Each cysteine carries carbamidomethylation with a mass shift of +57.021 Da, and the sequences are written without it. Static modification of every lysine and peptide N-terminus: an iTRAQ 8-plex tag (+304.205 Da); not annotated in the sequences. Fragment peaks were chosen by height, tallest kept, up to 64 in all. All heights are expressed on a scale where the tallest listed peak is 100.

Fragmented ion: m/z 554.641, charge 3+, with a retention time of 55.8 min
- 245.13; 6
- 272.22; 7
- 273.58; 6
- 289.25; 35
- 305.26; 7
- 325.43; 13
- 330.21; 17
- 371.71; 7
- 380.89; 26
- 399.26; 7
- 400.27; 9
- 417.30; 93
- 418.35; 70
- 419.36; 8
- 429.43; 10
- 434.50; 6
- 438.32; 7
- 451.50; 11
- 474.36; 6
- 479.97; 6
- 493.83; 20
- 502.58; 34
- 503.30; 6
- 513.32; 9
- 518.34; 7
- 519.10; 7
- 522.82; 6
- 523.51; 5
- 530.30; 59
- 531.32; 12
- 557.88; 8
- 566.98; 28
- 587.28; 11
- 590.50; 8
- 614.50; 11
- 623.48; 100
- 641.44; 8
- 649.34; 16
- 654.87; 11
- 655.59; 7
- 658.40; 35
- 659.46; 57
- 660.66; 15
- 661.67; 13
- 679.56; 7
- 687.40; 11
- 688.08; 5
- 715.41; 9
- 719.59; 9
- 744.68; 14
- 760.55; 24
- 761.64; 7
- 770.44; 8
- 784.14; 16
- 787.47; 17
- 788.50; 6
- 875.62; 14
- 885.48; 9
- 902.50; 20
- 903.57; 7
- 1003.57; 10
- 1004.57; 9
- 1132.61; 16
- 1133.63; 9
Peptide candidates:
1) LQLTDEQLQNR - very high
PTMs: only the fixed ones; Molecular formula: C63[13C]7H120N21[15N]O24; Calculated mass: 1660.9051 Da; Share of listed intensity explained: 66%; Bond coverage: 8 of 10; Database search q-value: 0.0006; Order not shown by the fragments: L1-L3
What each peak is:
b8++ 623.48
y3+ 417.30
y4+ 530.30
b3+ 659.46
y2+ 289.25
y5+ 658.40
y8++ 502.58
b7++ 566.98
b4+ 760.55
y7+ 902.50
y6+ 787.47
b7+ 1132.61
b3+ 13C 660.66
b10++ 744.68
b5+ 875.62
y4+ 13C 531.32
b9++ 687.40
b5-H2O++ 429.43
y8+ 1003.57
y7-NH3+ 885.48
y3-NH3+ 400.27
b7+ 13C 1133.63
y4-NH3+ 513.32
y6-NH3+ 770.44
b3-H2O+ 641.44
b7-H2O++ 557.88
a2+ 518.34
y2-NH3+ 272.22
b4+ 13C 761.64
y7+ 13C 903.57
b5++ 438.32
y3-H2O+ 399.26
y6+ 13C 788.50

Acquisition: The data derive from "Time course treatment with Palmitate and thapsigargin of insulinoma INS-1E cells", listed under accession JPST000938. The biological source of the sample is Rattus rattus. Experimental condition: material: INS-1E insulinoma cells; strain: INS-1E. The protease here was trypsin. Instrument and fragmentation method: LTQ Orbitrap Velos, CID. The fragment scans are low resolution (about ±0.5 m/z).